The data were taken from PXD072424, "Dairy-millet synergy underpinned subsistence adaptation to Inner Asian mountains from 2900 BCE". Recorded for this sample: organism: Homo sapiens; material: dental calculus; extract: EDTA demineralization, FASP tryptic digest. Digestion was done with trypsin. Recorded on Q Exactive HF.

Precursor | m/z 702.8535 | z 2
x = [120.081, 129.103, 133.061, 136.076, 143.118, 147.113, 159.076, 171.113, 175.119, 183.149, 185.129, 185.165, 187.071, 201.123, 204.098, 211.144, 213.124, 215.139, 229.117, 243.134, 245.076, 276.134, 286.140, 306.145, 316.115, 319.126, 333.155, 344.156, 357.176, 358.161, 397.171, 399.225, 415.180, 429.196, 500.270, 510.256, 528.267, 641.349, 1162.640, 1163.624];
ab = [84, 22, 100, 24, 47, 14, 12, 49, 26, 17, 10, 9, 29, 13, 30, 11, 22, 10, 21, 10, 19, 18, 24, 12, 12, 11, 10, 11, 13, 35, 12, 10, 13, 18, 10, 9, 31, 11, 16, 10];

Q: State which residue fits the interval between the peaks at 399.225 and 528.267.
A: The interval measures 129.042 and matches glutamate (E), residue mass 129.043.

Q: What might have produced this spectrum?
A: AVIDEIFQGLDAN
Match confidence: 0.99

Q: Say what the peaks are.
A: {"120.08": "imm F", "133.06": "y1", "143.12": "a2", "171.11": "b2", "187.07": "y2-NH3", "201.12": "int. ID-CO", "204.10": "y2", "215.14": "int. EI-CO", "229.12": "int. ID", "243.13": "int. EI", "245.08": "int. DE", "276.13": "int. FQ", "286.14": "int. GLD", "319.13": "y3", "333.16": "int. FQG", "357.18": "int. GLDA", "358.16": "int. IDE", "399.23": "b4", "415.18": "y4-NH3", "500.27": "a5", "510.26": "b5-H2O", "528.27": "b5", "641.35": "b6"}

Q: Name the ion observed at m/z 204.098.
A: What appears at m/z 204.098 is y2, namely the last 2 residues (AN), charge 1+.

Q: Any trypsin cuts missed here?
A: Missed sites: 0.

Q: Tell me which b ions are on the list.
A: b2, b4, b5 and b6.

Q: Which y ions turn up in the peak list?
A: y1, y2 and y3.